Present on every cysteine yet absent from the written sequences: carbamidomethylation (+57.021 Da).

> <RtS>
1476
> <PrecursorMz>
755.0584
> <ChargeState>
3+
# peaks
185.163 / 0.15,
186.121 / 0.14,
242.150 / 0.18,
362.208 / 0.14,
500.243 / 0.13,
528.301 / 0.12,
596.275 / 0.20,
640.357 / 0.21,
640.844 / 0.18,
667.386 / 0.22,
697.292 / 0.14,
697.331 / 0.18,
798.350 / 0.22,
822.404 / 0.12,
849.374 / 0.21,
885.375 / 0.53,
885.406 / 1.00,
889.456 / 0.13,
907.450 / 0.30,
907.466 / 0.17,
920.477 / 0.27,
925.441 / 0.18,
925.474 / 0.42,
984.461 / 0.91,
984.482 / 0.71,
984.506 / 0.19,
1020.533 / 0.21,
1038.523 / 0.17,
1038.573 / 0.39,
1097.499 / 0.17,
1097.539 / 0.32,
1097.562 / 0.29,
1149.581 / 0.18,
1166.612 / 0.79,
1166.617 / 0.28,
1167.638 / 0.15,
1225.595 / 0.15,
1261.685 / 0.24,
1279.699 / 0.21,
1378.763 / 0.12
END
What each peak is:
362.208: y3 +SQK
596.275: y5 +M[+15.9949]S
697.331: y6 +T
885.406: y8 +ST
984.461: y9 +V
1097.562: y10 +I
1225.595: y11 +Q
500.243: b5
925.474: b10
1038.573: b11 +I
1166.617: b12 +Q
1279.699: b13 +I
640.357: b13(2+)
1378.763: b14 +V
920.477: y9-64
907.466: b10-18
1020.533: b11-18
1149.581: b12-17
1261.685: b13-18
242.150: int IQ
Possible identities:
1. ENAGKPLSGAIQIVSTTM[+15.9949]SSQK: probable, 90%
Modified residues: oxidation on M18
Molecular formula: C94H163N27O35S
Monoisotopic mass: 2262.1526 Da
Mass error: +0.4 ppm
Matched intensity: 53%
Backbone bonds with an ion: 9 of 21
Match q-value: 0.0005
Source protein: EF hand (X801_02608, A0A1S8X442)
Position in protein: 84-105
Measured neutral mass: 2262.153 Da

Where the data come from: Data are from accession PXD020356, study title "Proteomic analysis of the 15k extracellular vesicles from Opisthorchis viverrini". The sample under study is from Opisthorchis viverrini. Sample details: material: extracellular vesicles pelleting at 15,000 g (microvesicles); extract: EV cargo (luminal) proteins. Protease used: trypsin. MS/MS acquired on TripleTOF 6600.